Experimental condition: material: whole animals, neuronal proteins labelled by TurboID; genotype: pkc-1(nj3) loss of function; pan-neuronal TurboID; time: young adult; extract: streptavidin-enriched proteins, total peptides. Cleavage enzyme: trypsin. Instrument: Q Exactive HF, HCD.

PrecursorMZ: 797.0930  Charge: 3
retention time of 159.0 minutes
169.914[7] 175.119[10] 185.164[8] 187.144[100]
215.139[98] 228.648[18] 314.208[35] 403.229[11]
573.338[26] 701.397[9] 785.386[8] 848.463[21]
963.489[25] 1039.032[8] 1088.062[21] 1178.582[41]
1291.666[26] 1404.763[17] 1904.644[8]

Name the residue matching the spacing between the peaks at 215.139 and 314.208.
The difference is 99.069, which corresponds to valine (V), residue mass 99.068.

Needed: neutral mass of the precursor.
2388.257 Da, i.e. (m/z − 1.00728) × 3.

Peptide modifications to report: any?
No, none.

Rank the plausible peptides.
TLVLDEADKLLSQDFQGILDR
Est. probability: 99%

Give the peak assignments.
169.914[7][?] 175.119[10][y1] 185.164[8][?] 187.144[100][a2]
215.139[98][b2] 228.648[18][?] 314.208[35][b3] 403.229[11][y3]
573.338[26][y5] 701.397[9][y6] 785.386[8][?] 848.463[21][y7]
963.489[25][y8] 1039.032[8][?] 1088.062[21][y19²⁺] 1178.582[41][y10]
1291.666[26][y11] 1404.763[17][y12] 1904.644[8][?]

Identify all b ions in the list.
b2 and b3.

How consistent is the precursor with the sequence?
With a calculated m/z of 797.0918, the error comes to +1.5 ppm.

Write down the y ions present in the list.
y1, y3, y5, y6, y7, y8, y10, y11, y12 and y19.